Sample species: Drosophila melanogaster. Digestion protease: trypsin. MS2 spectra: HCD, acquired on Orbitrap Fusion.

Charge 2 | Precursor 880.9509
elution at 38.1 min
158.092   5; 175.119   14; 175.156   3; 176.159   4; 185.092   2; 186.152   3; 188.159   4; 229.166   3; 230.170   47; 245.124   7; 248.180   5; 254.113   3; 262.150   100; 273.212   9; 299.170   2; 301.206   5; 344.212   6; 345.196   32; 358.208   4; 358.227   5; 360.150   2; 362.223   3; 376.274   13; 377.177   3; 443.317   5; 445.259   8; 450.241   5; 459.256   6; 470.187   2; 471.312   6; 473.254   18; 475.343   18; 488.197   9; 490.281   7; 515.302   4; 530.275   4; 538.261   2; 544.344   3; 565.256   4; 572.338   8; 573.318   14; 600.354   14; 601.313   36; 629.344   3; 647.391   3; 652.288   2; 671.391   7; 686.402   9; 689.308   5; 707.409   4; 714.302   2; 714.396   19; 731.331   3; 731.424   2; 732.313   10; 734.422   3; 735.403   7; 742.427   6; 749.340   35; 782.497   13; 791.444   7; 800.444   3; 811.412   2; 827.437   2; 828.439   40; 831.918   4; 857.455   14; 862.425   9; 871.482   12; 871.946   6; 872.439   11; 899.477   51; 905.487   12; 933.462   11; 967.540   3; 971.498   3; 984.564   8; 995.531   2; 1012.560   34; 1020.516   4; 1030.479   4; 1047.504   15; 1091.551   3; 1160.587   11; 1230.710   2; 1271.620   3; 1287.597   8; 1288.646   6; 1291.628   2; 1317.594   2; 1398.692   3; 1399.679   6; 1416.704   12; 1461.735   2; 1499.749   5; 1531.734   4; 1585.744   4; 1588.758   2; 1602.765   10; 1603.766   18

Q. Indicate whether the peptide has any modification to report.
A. Yes, the peptide has a TMT 6/10/11-plex tag on the N-terminus.

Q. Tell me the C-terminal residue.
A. R (arginine).

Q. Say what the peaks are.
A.
y1-NH3 158.092
y1 175.119
int. PS 185.092
intact tag 230.170
y2-NH3 245.124
y2 262.150
int. LNA 299.170
b1 345.196
y3-NH3 360.150
y3 377.177
a2 445.259
b2 473.254
int. PSSTD 488.197
y5 565.256
a3 573.318
b3 601.313
y6 652.288
a4 686.402
b4 714.396
y7-H2O 731.331
y7-NH3 732.313
y7 749.340
a5 800.444
b5-NH3 811.412
b5 828.439
y8 862.425
a6 871.482
p-H2O++ 871.946
p-NH3++ 872.439
b6 899.477
y9 933.462
a7 984.564
b7-NH3 995.531
b7 1012.560
y10-NH3 1030.479
y10 1047.504
y11 1160.587
y12-NH3 1271.620
y12 1288.646
y13-H2O 1398.692
y13-NH3 1399.679
y13 1416.704
b12 1499.749

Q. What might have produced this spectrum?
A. [TMT6plex]-DQQLNALPSSTDSR
Confidence in the match: confident, 99%

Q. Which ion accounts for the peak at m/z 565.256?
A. m/z 565.256 is y5: the last 5 residues (STDSR), charge 1+.

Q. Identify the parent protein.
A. Protein spindle-F (spn-F, Q9V9Y9), residues 124 to 137.

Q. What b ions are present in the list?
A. b1, b2, b3, b4, b5, b6, b7 and b12.